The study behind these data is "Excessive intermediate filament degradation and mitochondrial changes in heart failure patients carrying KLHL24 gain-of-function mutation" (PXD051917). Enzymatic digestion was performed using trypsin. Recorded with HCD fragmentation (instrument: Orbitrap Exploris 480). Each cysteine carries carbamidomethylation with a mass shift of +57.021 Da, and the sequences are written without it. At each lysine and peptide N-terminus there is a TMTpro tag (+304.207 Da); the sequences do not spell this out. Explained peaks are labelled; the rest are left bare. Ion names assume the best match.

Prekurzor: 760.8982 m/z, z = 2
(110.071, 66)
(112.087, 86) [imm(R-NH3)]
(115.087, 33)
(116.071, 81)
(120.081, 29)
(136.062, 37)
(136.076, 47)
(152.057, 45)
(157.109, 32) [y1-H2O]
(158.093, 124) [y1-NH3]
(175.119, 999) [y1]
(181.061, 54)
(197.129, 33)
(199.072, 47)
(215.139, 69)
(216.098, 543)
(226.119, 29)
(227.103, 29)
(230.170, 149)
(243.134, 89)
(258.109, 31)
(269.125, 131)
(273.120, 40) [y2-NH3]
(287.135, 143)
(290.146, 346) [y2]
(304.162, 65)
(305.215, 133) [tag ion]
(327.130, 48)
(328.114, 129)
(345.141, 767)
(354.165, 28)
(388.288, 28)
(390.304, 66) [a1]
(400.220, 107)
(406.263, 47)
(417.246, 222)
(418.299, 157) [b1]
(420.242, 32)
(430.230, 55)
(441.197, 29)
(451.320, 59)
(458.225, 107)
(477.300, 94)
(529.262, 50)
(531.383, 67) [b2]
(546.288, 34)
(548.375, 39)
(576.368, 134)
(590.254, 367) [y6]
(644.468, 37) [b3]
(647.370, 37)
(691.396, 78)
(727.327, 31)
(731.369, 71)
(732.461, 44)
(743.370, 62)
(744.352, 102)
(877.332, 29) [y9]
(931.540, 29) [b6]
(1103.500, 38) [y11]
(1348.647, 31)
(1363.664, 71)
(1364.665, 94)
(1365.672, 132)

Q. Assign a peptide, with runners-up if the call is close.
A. LLIDGDGAGDDR (99%)

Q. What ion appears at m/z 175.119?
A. m/z 175.119, ion y1, the last residue (R), charge 1+.

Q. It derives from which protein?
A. THO complex subunit 7 (THOC7, Q6I9Y2), residues 14 to 25.

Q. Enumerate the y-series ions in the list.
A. y1, y2, y6, y9 and y11.